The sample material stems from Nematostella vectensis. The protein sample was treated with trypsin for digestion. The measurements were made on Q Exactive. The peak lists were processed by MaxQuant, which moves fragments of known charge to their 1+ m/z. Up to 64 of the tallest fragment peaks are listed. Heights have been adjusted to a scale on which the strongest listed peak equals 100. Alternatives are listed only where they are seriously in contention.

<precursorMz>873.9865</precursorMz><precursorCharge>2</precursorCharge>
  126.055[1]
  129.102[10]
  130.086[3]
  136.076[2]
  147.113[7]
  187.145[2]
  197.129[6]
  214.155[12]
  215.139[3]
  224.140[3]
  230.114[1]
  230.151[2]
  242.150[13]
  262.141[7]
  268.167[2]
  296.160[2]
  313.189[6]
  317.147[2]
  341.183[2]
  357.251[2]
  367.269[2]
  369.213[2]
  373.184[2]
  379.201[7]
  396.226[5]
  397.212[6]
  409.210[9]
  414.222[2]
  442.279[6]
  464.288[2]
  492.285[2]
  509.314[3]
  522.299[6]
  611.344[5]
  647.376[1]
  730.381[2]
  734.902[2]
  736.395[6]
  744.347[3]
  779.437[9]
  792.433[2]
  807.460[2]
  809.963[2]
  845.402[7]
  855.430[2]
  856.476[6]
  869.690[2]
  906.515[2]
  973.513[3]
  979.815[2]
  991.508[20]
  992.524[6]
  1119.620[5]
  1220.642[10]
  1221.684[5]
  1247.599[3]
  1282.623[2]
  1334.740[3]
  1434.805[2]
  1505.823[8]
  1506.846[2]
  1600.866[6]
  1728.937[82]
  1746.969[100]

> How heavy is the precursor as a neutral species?
The calculation (m/z − 1.00728) × 2 returns 1745.958 Da.

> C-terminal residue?
The residue is lysine (K).

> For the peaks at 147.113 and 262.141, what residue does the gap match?
The two peaks differ by 115.028; this matches aspartate (D), residue mass 115.027.

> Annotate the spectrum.
129.102,y1-H2O
130.086,y1-NH3
147.113,y1
214.155,a2
224.140,b2-H2O
242.150,b2
262.141,y2
296.160,b3-NH3
313.189,b3
341.183,internal KPD
396.226,b4-H2O
397.212,b4-NH3
409.210,y3
509.314,b5-H2O
522.299,y4
611.344,b6-NH3
730.381,internal PDKELF
734.902,b13-NH3++
779.437,y6
792.433,b14-NH3++
809.963,y14++
973.513,y8-H2O
991.508,y8
1119.620,y9
1220.642,y10
1434.805,y12
1505.823,y13
1600.866,b14
1746.969,parent

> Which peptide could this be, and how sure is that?
- QLATLTKPDKELFDK	high

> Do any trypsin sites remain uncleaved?
1; cleavage was missed after K10.

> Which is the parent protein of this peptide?
MACPF domain-containing protein (NEMVEDRAFT_v1g196263, A7RF41), residues 666 to 680.

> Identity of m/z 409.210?
Identity of m/z 409.210: y3 - the last 3 residues (FDK), charge 1+.

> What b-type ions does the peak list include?
b2, b3 and b14.